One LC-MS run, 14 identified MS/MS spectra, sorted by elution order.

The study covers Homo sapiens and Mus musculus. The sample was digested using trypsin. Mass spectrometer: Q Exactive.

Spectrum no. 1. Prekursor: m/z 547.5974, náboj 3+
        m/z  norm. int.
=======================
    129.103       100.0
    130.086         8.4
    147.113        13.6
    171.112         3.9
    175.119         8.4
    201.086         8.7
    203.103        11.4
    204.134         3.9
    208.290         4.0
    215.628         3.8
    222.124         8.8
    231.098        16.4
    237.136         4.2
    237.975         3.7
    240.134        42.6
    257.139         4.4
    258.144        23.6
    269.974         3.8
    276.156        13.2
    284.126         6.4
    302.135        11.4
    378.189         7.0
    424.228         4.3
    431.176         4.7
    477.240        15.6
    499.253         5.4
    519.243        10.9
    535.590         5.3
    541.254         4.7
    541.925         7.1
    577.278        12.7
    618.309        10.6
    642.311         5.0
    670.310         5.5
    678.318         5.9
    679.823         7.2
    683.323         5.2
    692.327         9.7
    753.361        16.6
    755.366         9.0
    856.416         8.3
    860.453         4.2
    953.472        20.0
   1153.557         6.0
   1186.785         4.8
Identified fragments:
147.11  y1
276.16  y2
203.10  y3^2
519.24  y4
618.31  y5
755.37  y6
378.19  y6^2
856.42  y7
953.47  y8
477.24  y8^2
1153.56  y10
577.28  y10^2
692.33  y12^2
258.14  b2
683.32  b12^2
129.10  y1-18
130.09  y1-17
240.13  b2-18
670.31  b6-18
541.93  precursor-17^3
201.09  internal EA
231.10  internal TE
237.14  internal HV
284.13  internal TEA-18
302.14  internal TEA
431.18  internal TEAE
678.32  internal PTHVNE
Assignment: EKTEAEPTHVNEEK (99%)

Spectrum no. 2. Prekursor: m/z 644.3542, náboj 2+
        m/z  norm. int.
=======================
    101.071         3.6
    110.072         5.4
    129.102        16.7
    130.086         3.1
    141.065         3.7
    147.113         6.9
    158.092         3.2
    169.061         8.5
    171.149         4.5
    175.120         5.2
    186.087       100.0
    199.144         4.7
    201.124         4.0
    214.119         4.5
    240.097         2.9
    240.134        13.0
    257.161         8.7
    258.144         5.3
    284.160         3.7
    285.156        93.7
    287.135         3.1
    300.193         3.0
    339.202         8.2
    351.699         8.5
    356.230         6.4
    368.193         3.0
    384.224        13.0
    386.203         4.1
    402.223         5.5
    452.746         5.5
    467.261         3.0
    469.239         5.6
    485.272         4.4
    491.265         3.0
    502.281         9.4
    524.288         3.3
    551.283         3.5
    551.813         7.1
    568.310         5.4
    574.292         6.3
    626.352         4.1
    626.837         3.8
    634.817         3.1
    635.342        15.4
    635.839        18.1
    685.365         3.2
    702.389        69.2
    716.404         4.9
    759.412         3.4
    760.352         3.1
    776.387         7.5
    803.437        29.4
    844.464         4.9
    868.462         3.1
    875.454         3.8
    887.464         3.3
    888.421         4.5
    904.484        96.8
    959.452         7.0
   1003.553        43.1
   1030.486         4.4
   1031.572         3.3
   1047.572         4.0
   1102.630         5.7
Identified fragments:
147.11  y1
702.39  y6
351.70  y6^2
803.44  y7
402.22  y7^2
904.48  y8
452.75  y8^2
1003.55  y9
502.28  y9^2
1102.63  y10
551.81  y10^2
186.09  b2
285.16  b3
384.22  b4
485.27  b5
129.10  y1-18
130.09  y1-17
685.37  y6-17
887.46  y8-17
169.06  b2-17
467.26  b5-18
568.31  b6-18
158.09  a2
257.16  a3
356.23  a4
635.84  precursor-17^2
171.15  internal VV-28
199.14  internal VV
201.12  internal VT
214.12  internal NV
300.19  internal VVT
Assignment: ANVVTTPSTNRK (99%)

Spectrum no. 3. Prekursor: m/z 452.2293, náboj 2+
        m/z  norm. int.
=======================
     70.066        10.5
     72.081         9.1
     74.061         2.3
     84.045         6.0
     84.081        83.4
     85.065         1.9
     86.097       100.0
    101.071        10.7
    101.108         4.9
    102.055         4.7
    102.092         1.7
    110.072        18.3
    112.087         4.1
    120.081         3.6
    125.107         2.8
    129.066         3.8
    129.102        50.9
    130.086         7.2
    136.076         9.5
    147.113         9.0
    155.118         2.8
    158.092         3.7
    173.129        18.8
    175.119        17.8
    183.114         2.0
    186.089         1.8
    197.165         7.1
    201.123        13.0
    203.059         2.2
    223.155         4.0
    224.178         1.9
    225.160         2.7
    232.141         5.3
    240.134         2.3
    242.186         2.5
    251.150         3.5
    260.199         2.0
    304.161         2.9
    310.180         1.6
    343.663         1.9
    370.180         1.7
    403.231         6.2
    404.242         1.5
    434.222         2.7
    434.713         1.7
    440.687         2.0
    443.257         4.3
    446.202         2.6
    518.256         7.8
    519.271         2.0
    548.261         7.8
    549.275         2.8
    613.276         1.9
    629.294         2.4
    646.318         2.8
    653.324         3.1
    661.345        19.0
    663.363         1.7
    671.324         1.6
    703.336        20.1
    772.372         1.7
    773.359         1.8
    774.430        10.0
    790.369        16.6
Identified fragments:
175.12  y1
304.16  y2
403.23  y3
518.26  y4
646.32  y5
703.34  y6
790.37  y7
201.12  b2
158.09  y1-17
629.29  y5-17
183.11  b2-18
240.13  b3-18
173.13  a2
186.09  internal GQ
72.08  immonium V
84.05  immonium E-18
86.10  immonium L/I
101.07  immonium Q
102.06  immonium E
112.09  immonium R-17
Assignment: LSGQDVER (99%)

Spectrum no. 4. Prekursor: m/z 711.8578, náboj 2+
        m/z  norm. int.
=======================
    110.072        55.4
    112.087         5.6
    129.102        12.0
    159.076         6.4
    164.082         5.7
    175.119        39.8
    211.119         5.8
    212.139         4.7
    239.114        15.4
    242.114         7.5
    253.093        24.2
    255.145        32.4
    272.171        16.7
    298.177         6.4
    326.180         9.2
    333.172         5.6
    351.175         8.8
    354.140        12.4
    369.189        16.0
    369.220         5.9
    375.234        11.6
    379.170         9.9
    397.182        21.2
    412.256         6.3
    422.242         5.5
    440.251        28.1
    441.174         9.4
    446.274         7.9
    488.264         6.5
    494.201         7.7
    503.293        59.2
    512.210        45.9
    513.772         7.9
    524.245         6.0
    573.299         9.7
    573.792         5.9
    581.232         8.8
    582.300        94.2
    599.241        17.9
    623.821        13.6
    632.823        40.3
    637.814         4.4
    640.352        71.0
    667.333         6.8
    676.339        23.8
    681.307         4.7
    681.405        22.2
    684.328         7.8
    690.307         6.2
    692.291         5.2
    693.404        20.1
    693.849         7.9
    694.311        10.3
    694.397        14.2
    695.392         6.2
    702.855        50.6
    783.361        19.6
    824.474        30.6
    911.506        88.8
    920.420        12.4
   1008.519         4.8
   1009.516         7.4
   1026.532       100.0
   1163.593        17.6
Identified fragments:
175.12  y1
375.23  y3
446.27  y4
503.29  y5
640.35  y6
824.47  y8
911.51  y9
1026.53  y10
513.77  y10^2
1163.59  y11
582.30  y11^2
632.82  y12^2
676.34  y13^2
159.08  b2
397.18  b4
512.21  b5
599.24  b6
783.36  b8
920.42  b9
1008.52  y10-18
573.30  y11-18^2
573.79  y11-17^2
623.82  y12-18^2
667.33  y13-18^2
242.11  b3-18
379.17  b4-18
494.20  b5-18
581.23  b6-18
694.31  b7-18
369.19  a4
702.86  precursor-18^2
211.12  internal TH-28
239.11  internal TH
253.09  internal HD
354.14  internal THD
441.17  internal STHD
110.07  immonium H
112.09  immonium R-17
Assignment: ASTHDSLAHGASLR (99%)

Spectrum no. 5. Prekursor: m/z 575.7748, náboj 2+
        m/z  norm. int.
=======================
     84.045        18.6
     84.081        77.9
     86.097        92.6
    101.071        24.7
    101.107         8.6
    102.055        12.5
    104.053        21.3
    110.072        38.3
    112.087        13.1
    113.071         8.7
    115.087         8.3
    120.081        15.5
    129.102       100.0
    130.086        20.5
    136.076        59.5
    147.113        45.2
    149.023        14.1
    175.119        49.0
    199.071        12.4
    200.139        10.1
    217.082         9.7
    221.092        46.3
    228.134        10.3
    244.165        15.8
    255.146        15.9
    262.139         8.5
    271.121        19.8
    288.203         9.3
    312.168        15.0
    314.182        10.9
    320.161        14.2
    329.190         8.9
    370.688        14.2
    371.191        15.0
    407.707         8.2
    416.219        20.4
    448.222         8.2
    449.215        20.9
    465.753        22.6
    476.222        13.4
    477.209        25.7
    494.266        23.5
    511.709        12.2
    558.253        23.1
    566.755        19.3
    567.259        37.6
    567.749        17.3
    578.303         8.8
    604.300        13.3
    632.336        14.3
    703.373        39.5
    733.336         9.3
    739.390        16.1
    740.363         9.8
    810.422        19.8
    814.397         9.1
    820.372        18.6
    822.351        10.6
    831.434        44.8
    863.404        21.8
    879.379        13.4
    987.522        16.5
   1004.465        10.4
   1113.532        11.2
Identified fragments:
175.12  y1
329.19  y3
863.40  y8
822.35  b7
879.38  b8
255.15  y2-17
312.17  y3-17
271.12  b2-17
567.26  precursor-17^2
104.05  immonium M
112.09  immonium R-17
120.08  immonium F
Assignment: MRGNDTFGPR (90%)
Likely also present: YGVQADRVDK, charge 2, m/z 575.80; its peaks: y1 147.11, b2 221.09, y2 262.14, b3 320.16, b4 448.22, y5 632.34, y6 703.37, y7 831.43, y9 987.52

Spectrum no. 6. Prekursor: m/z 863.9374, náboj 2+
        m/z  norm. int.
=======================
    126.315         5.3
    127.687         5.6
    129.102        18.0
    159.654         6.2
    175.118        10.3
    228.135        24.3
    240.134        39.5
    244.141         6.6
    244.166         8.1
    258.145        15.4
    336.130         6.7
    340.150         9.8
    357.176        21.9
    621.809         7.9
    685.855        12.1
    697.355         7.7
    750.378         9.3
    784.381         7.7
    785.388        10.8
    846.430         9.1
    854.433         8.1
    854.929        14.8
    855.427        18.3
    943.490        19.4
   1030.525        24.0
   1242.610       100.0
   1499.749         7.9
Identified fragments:
175.12  y1
846.43  y8
943.49  y9
1030.53  y10
1242.61  y12
621.81  y12^2
685.86  y13^2
1499.75  y14
750.38  y14^2
228.14  b2
357.18  b3
697.36  b6
784.38  b7
340.15  b3-17
854.93  precursor-18^2
855.43  precursor-17^2
240.13  internal EK-18
258.15  internal EK
Assignment: VQEKPDSPGGSTQIQR (90%)

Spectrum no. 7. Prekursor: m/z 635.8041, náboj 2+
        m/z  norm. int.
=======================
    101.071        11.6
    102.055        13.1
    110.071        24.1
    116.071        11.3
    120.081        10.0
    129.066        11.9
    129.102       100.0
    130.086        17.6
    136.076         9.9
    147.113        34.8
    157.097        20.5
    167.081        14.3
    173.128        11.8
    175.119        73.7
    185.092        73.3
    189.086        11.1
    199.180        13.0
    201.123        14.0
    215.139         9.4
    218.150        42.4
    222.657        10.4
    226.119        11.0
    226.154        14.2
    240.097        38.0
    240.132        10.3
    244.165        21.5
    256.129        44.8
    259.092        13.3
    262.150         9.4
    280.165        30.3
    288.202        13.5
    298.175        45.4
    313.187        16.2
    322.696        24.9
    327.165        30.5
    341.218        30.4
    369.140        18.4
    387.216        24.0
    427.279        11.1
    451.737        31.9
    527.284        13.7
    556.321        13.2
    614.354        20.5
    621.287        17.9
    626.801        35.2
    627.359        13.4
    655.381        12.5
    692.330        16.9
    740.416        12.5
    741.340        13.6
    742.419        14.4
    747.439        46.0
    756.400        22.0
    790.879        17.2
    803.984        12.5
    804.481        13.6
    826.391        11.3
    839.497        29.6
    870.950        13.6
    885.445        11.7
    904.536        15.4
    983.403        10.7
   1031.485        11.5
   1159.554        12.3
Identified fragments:
175.12  y1
288.20  y2
322.70  y5^2
387.22  y6^2
451.74  y7^2
240.10  b2
369.14  b3
983.40  b8
427.28  y3-17
556.32  y4-17
627.36  y5-17
756.40  y6-17
885.45  y7-17
626.80  precursor-18^2
101.07  immonium Q
102.06  immonium E
Assignment: [Gln->pyro-Glu]-QQEEEAERLR (99%)

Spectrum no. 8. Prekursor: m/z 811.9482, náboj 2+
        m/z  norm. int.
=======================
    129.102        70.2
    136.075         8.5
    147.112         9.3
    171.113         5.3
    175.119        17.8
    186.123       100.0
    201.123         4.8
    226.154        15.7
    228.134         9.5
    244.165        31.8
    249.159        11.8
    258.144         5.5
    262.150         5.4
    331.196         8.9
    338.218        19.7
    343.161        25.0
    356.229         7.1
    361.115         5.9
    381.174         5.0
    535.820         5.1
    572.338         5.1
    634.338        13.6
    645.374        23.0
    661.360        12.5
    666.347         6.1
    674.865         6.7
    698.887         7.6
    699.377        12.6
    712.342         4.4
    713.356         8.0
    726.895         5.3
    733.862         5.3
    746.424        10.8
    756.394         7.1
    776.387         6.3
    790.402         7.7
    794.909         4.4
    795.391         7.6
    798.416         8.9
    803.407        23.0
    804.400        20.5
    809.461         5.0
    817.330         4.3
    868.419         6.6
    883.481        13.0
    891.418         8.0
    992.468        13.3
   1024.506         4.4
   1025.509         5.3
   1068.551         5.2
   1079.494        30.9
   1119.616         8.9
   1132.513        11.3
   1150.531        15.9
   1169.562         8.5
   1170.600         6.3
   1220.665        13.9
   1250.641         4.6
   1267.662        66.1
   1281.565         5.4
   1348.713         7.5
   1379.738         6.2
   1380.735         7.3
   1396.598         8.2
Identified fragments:
147.11  y1
244.17  y2
331.20  y3
572.34  y5
1170.60  y12
1267.66  y13
634.34  y13^2
726.90  y15^2
171.11  b2
228.13  b3
356.23  b4
1379.74  b15
129.10  y1-18
226.15  y2-18
1250.64  y13-17
338.22  b4-18
1380.74  b15 M+1
Assignment: GLGKPGGQGDAIQLSPK (99%)
Likely also present: LNDMASTDDGTLQSR, charge 2, m/z 812.37; its peaks: y1 175.12, y2 262.15, b3 343.16, y6 661.36, y7 776.39, y8 891.42, y9 992.47, y10 1079.49, y11 1150.53, y12 1281.57, y13 1396.60

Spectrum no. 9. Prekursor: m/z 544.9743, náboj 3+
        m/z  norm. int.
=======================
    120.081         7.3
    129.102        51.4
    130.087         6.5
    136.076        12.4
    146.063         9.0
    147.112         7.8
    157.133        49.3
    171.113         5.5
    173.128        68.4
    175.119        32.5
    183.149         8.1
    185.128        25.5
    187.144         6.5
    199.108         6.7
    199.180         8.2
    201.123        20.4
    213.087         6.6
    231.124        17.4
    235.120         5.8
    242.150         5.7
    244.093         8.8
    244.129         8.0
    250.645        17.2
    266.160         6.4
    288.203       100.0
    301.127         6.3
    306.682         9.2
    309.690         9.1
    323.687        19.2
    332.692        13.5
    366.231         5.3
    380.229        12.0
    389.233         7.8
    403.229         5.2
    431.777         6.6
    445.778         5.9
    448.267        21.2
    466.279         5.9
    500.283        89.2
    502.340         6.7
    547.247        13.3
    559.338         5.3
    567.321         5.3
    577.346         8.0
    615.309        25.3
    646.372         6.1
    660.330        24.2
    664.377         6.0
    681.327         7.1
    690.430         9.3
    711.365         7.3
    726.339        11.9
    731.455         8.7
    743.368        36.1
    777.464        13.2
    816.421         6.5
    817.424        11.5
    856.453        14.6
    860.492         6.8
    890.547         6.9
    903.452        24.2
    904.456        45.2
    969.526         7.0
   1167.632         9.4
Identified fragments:
175.12  y1
288.20  y2
403.23  y3
500.28  y4
250.65  y4^2
615.31  y5
743.37  y6
856.45  y7
1167.63  y10
201.12  b2
466.28  b4
664.38  b6
332.69  b6^2
777.46  b7
389.23  b7^2
890.55  b8
445.78  b8^2
567.32  b10^2
726.34  y6-17
448.27  b4-18
646.37  b6-18
323.69  b6-18^2
380.23  b7-18^2
173.13  a2
171.11  internal PT-28
199.11  internal PT
213.09  internal DP
235.12  internal HP
242.15  internal LQ
244.09  internal QD
266.16  internal KH
Assignment: TVKHPTLLQDPDLR (99%)

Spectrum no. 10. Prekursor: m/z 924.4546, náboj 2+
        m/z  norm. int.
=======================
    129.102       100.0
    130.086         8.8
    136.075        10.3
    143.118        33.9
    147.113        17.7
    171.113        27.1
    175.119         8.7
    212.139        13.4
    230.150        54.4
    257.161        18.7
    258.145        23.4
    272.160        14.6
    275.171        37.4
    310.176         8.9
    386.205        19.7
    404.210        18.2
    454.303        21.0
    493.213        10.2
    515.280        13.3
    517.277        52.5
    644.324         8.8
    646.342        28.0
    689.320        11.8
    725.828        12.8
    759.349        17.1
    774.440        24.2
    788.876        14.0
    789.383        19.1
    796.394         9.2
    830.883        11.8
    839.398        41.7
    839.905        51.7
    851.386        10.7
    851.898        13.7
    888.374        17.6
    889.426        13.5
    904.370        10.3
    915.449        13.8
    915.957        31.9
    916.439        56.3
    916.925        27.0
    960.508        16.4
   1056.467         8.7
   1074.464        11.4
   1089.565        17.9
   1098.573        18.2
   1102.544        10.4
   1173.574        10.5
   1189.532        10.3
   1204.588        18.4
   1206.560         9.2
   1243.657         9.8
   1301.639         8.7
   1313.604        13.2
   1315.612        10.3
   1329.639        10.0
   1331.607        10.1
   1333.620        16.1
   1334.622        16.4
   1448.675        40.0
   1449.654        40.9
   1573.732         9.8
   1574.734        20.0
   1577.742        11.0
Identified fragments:
147.11  y1
275.17  y2
404.21  y3
646.34  y5
774.44  y6
960.51  y7
1089.57  y8
1204.59  y9
1333.62  y10
788.88  y12^2
839.40  y13^2
171.11  b2
272.16  b3
515.28  b5
644.32  b6
759.35  b7
1074.46  b9
1331.61  b11
1573.73  b13
851.39  b14^2
129.10  y1-18
130.09  y1-17
257.16  y2-18
258.15  y2-17
386.21  y3-18
1315.61  y10-18
830.88  y13-17^2
1056.47  b9-18
1313.60  b11-18
143.12  a2
915.45  precursor-18^2
212.14  internal TK-18
230.15  internal TK
789.38  y12^2 M+1
839.91  y13^2 M+1
1334.62  y10 M+1
Assignment: AVTKDEDEWKELEQK (99%)

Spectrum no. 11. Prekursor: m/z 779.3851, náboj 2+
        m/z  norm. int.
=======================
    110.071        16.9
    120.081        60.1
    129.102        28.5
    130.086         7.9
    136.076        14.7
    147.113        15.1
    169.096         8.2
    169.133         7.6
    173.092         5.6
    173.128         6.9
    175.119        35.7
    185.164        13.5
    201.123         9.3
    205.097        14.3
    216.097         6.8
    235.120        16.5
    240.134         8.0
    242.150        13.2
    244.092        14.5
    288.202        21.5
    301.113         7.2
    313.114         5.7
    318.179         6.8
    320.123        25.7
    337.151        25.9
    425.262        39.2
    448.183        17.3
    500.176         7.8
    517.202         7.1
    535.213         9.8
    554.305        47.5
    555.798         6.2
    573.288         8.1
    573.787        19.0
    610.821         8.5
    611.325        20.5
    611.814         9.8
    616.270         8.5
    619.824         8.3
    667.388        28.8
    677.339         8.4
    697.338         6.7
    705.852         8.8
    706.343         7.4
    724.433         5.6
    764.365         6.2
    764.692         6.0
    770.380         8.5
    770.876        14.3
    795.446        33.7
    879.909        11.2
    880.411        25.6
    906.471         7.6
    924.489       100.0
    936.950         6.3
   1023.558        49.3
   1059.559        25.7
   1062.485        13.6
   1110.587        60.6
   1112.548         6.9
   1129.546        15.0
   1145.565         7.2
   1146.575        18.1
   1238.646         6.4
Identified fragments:
175.12  y1
288.20  y2
425.26  y3
554.31  y4
667.39  y5
795.45  y6
924.49  y7
1023.56  y8
1110.59  y9
555.80  y9^2
1238.65  y10
619.82  y10^2
677.34  y11^2
705.85  y12^2
205.10  b2
320.12  b3
448.18  b4
535.21  b5
906.47  y7-18
610.82  y10-18^2
697.34  y12-17^2
517.20  b5-18
616.27  b6-18
770.38  precursor-18^2
770.88  precursor-17^2
216.10  internal QS
242.15  internal QI
244.09  internal DQ
301.11  internal GDQ
110.07  immonium H
120.08  immonium F
Assignment: FGDQSVEQIEHLR (99%)

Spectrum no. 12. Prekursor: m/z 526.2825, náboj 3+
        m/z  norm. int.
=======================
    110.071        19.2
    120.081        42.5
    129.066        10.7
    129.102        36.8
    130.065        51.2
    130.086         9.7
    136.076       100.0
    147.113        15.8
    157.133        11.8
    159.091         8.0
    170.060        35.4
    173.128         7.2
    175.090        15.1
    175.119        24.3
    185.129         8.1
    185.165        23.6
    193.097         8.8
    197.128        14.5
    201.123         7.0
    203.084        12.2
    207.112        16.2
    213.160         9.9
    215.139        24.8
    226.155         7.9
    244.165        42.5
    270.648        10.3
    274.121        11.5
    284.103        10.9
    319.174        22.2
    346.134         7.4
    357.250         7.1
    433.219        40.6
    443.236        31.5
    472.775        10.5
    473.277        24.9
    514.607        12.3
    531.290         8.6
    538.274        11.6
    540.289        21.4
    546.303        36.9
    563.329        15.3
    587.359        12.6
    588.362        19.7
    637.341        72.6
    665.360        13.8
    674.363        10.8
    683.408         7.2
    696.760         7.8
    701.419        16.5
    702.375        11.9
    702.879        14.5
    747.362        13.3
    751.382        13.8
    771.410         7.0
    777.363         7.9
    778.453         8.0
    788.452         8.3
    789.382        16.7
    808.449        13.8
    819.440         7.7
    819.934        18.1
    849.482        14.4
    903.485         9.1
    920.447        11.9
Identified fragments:
147.11  y1
244.17  y2
357.25  y3
701.42  y7
788.45  y8
903.49  y9
637.34  y12^2
433.22  b3
546.30  b4
674.36  b5
789.38  b6
129.10  y1-18
130.09  y1-17
226.16  y2-18
683.41  y7-18
443.24  y9-18^2
120.08  immonium F
Assignment: RFELQDSGSSLLPK (99%)

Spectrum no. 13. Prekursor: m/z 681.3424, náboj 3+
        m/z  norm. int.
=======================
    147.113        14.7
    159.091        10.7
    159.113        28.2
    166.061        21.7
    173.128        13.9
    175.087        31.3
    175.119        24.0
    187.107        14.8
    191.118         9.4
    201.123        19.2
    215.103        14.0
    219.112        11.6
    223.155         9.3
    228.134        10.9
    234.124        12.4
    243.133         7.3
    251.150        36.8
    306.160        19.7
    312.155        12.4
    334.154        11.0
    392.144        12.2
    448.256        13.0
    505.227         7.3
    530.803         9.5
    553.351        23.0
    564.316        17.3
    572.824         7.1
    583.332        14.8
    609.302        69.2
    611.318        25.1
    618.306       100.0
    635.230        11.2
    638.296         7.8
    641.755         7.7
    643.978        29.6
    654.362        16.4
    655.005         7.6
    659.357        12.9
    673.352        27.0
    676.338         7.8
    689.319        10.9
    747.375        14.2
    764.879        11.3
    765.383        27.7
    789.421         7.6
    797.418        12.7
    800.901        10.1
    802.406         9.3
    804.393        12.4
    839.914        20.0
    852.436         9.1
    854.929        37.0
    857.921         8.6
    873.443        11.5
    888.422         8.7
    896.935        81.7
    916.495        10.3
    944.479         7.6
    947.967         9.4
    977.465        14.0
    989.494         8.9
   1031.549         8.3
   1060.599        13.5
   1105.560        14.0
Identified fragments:
175.12  y1
977.47  y8
1105.56  y9
659.36  y11^2
797.42  y13^2
854.93  y14^2
947.97  y15^2
334.15  b2
306.16  a2
159.09  immonium W
Assignment: FWDFELVKDENSTQKR (90%)

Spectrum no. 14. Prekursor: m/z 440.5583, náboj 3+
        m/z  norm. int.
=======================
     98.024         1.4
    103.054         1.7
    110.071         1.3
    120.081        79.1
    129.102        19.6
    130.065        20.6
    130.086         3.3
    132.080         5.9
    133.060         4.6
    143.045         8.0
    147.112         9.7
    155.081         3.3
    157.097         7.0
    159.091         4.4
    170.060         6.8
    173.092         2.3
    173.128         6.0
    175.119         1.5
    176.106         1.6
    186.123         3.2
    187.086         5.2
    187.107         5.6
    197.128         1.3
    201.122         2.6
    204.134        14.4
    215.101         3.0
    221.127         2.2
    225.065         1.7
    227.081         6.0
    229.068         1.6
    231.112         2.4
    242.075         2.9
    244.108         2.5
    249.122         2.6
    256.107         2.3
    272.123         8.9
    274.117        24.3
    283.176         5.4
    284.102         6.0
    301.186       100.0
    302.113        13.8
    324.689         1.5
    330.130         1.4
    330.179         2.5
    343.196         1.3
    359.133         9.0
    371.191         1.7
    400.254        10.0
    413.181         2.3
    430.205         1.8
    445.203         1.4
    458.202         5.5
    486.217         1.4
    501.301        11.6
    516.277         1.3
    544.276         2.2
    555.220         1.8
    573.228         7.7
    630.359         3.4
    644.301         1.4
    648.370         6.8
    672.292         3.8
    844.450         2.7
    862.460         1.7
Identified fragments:
147.11  y1
204.13  y2
301.19  y3
400.25  y4
501.30  y5
648.37  y6
324.69  y6^2
862.46  y8
302.11  b2
359.13  b3
458.20  b4
573.23  b5
672.29  b6
129.10  y1-18
130.09  y1-17
186.12  y2-18
187.11  y2-17
283.18  y3-18
630.36  y6-18
844.45  y8-18
284.10  b2-18
555.22  b5-18
274.12  a2
430.21  a4
644.30  a6
155.08  internal PG
157.10  internal GV
173.13  internal TV-28
197.13  internal VP
201.12  internal TV
215.10  internal VD
221.13  internal FT-28
231.11  internal FT-18
244.11  internal WG
249.12  internal FT
272.12  internal GVD
371.19  internal GVDV
120.08  immonium F
159.09  immonium W
Assignment: DWGVDVFTVPGK (99%)